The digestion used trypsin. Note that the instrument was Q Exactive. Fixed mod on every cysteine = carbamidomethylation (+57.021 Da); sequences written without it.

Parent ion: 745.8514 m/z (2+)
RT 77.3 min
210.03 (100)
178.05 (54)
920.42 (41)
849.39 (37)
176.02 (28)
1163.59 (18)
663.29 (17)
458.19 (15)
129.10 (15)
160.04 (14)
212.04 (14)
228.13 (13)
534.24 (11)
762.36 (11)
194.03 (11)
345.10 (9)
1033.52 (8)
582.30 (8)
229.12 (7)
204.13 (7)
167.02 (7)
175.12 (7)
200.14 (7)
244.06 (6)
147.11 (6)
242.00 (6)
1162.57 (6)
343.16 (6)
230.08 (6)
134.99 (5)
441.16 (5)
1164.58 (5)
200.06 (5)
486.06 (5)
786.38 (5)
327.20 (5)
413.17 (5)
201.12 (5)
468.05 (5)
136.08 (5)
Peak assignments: 175.12 is y1, 201.12 is a2, 229.12 is b2, 343.16 is b3, 345.10 is DND internal, 441.16 is b4-NH3, 458.19 is b4, 534.24 is y4, 663.29 is y5, 762.36 is y6, 849.39 is y7, 920.42 is y8, 1033.52 is y9
Top candidate: LDNDLASVEACQR
Certainty: 99%
Calculated monoisotopic mass: 1489.6831 Da; Explained intensity: 33%; Backbone bonds with an ion: 9 of 12; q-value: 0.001; Observed mass: 1489.688 Da; Termini: one end was not made by the enzyme; Order not fixed by the main ion series: L1-D2, A10-Q12